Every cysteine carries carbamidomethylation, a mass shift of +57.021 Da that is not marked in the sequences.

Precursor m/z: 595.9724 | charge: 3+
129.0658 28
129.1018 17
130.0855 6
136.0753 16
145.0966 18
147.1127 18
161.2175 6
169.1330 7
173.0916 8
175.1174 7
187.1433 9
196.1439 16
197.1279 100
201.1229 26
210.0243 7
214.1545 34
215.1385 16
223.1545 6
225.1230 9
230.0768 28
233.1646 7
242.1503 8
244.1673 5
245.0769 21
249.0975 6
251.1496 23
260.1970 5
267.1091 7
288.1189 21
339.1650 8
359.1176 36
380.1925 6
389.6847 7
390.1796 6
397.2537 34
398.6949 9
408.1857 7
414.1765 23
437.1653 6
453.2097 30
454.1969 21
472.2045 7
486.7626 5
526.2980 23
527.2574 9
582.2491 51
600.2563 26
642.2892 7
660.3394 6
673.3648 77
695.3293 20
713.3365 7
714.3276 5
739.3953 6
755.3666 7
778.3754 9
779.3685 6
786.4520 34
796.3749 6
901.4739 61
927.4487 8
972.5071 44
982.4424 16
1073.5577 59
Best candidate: QINDEITADIFEHLK
P(correct): 99%
Runners-up: n/a
Modified residues: none; Calculated mass: 1784.8945 Da; Matched intensity: 82%; Bonds covered: 11 of 14; Precursor neutral mass: 1784.895 Da; Residues the ladder does not order: Q1-I2, N3-E5
Peak labels: {"147.1127": "y1", "260.1970": "y2", "397.2537": "y3", "526.2980": "y4", "673.3648": "y5", "786.4520": "y6", "901.4739": "y7", "972.5071": "y8", "486.7626": "y8^2", "1073.5577": "y9", "242.1503": "b2", "600.2563": "b5", "713.3365": "b6", "129.1018": "y1-H2O", "130.0855": "y1-NH3", "225.1230": "b2-NH3", "339.1650": "b3-NH3", "453.2097": "b4-H2O", "454.1969": "b4-NH3", "582.2491": "b5-H2O", "695.3293": "b6-H2O", "796.3749": "b7-H2O", "982.4424": "b9-H2O", "214.1545": "a2", "145.0966": "TA-CO internal", "173.0916": "TA internal", "187.1433": "IT-CO internal", "197.1279": "IT-H2O internal", "215.1385": "IT internal", "223.1545": "HL-CO internal", "230.0768": "ND internal", "245.0769": "DE internal", "249.0975": "EH-H2O internal", "251.1496": "HL internal", "267.1091": "EH internal", "288.1189": "TAD internal", "359.1176": "NDE internal", "380.1925": "EHL internal", "414.1765": "FEH internal", "472.2045": "INDE internal", "527.2574": "IFEH internal"}

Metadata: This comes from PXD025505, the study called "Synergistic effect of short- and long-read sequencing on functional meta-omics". Sample conditions: organism: human gut metagenome; material: feces; clinical group: healthy; extract: protein fraction from sequential DNA/RNA/protein extraction, in-gel tryptic digest. Protease used: trypsin. MS/MS acquired on Q Exactive HF.